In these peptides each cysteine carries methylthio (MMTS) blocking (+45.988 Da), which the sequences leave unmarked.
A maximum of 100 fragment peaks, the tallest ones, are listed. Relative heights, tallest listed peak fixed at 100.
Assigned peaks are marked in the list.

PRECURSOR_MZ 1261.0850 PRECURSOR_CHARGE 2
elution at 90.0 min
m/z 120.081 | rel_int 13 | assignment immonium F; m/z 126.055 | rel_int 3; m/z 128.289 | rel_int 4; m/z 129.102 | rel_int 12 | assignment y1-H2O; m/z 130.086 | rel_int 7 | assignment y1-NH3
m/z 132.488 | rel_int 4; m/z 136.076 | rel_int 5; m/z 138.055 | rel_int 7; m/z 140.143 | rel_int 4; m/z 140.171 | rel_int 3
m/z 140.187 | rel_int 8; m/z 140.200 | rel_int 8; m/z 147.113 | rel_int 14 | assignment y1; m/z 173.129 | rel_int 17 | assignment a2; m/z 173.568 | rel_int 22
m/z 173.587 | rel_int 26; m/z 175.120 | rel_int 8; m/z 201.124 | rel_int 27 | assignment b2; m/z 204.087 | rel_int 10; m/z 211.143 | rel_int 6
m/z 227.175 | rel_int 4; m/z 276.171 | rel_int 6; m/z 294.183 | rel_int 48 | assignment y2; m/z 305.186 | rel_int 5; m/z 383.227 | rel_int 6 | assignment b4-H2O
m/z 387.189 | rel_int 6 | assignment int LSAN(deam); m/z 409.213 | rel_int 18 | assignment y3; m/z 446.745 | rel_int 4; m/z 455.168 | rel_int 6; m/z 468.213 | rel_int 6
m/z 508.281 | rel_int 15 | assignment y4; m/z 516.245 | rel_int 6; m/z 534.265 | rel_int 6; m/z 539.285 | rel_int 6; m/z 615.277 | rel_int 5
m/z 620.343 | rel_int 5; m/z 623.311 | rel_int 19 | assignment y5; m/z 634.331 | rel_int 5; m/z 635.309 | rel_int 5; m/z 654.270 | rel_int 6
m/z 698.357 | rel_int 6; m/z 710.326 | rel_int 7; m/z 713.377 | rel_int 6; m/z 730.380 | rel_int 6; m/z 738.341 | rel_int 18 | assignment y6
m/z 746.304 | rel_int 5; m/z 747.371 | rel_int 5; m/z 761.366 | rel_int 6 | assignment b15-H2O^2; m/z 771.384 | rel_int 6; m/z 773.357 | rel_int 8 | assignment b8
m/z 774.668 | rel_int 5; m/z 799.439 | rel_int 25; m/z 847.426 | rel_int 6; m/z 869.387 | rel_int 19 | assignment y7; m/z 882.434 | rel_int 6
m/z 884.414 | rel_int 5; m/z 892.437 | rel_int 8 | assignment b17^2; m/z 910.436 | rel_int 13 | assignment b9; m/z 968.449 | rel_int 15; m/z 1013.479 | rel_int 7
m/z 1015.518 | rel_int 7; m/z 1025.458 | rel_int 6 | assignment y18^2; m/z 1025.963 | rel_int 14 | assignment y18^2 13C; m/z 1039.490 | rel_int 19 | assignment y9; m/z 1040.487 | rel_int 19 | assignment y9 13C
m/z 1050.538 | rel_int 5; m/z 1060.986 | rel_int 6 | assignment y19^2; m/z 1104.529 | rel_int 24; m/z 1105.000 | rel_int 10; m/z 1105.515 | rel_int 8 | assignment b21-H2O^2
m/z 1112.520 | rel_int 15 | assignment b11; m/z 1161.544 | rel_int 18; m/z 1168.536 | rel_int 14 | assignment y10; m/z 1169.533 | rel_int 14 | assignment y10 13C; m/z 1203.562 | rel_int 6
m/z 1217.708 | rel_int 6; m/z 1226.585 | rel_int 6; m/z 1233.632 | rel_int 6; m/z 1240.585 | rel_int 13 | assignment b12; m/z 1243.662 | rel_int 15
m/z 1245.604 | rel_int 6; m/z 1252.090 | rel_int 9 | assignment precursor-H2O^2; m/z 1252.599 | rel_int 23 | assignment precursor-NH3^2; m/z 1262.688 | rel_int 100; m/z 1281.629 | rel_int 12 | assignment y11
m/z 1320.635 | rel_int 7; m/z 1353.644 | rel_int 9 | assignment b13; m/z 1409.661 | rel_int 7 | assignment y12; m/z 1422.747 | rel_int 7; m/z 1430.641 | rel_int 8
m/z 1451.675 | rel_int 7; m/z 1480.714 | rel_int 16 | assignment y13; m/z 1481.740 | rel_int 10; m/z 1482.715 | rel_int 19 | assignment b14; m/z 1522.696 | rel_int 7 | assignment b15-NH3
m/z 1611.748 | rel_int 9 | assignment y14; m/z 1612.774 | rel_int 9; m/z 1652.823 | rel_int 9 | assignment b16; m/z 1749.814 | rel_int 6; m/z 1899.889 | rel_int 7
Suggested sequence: TVLSAN(deam)ADHMAQIEGLMDDVDFK
ID confidence: medium, 75%
Other contenders: -
Measured neutral mass: 2520.155 Da

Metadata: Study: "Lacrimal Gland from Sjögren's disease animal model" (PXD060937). Material from Mus musculus was analysed. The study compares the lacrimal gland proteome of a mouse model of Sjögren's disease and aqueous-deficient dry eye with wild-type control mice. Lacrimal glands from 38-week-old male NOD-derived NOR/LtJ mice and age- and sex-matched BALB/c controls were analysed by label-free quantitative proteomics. Lacrimal glands lysed in 8 M urea buffer, sonicated; 200 µg protein digested with trypsin/Lys-C on S-Trap; nanoLC (C18, 120 min gradient) on Orbitrap Fusion, DDA top-20 HCD, label-free quantitation. The sample: material: lacrimal gland; strain: BALB/c; health: healthy control; time: 38 weeks of age; extract: urea lysate, S-Trap tryptic digest. The proteins underwent trypsin digestion. Acquired on Orbitrap Fusion ETD with HCD.